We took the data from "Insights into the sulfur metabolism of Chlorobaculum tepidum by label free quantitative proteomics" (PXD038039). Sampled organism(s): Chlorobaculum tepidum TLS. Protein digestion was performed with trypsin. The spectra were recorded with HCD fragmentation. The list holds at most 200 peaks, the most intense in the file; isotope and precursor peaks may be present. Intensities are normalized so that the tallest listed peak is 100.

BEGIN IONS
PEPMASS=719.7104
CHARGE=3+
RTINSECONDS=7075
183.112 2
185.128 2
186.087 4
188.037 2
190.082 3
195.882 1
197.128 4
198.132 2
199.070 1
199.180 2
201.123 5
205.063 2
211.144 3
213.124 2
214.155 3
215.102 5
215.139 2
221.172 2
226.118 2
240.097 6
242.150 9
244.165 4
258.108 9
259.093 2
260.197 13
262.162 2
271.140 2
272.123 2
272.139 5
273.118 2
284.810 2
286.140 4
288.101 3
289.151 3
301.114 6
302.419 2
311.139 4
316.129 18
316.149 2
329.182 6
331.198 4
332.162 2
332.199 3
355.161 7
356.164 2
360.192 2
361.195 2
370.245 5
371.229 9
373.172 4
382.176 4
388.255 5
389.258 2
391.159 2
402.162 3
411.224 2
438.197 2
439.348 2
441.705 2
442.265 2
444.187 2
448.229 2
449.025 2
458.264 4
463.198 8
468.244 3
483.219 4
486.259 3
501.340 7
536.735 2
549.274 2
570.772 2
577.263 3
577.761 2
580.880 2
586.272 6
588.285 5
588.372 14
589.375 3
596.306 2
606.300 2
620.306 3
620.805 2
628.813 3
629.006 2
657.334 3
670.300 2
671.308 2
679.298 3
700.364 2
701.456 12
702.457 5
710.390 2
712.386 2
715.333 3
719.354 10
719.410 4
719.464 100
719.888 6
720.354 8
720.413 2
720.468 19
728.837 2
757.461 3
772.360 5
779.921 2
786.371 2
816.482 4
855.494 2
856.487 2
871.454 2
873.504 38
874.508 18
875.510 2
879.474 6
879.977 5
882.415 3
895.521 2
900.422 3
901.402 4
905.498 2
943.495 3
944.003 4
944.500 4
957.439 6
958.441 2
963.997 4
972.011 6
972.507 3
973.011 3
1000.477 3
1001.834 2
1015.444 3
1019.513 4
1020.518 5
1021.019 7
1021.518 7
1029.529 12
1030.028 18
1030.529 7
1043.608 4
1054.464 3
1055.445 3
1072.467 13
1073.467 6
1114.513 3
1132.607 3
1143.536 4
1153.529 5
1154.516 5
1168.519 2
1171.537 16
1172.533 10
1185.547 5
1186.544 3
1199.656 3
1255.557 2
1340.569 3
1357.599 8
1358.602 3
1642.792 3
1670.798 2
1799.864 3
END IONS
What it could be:
- VN[Deamidated]GQTVRDENGIGDLSLQLK (firm)
Modifications: deamidation on N2
Molecular formula: C90H153N27O34
Cleavages seen: 14 of 19
Neutral mass: 2156.109 Da
Order taken from the database: T5-E9, L19-K20
Explained peaks:
mz,ion
873.50,y8
1030.03,y19(2+)+i
874.51,y8+i
1171.54,b11
588.37,y5
260.20,y2
701.46,y6
1029.53,y19(2+)
1172.53,b11+i
371.23,y3-NH3
242.15,int(LQ)
1030.53,y19(2+)+2i
1021.02,y19-NH3(2+)
501.34,y4
1021.52,y19-NH3(2+)+i
329.18,int(QTV)
879.47,y16(2+)
301.11,int(N[Deamidated]GQ)
586.27,b11(2+)
972.01,y18(2+)
370.25,y3-H2O
879.98,y16(2+)+i
201.12,int(TV)
388.26,y3
1020.52,y19-H2O(2+)
1154.52,b11-NH3
215.10,b2
702.46,y6+i
1153.53,b11-H2O
483.22,b5-H2O
382.18,b4-H2O
944.00,y17(2+)+i
816.48,y7
1143.54,a11
373.17,int(GDLS)
944.50,y17(2+)+2i
286.14,int(IGD)
186.09,int(GQ)
1043.61,y10
214.16,int(LQ-CO)
972.51,y18(2+)+i
973.01,y18(2+)+2i
1114.51,b10
1000.48,b9
402.16,int(N[Deamidated]GQT)
943.50,y17(2+)
589.38,y5+i
577.26,b11-H2O(2+)
728.84,b14(2+)
442.27,int(LSLQ)
577.76,b11-H2O(2+)+i
875.51,y8+2i
183.11,int(TV-H2O)
316.15,int(DLS)
855.49,y8-H2O
389.26,y3+i
272.12,b3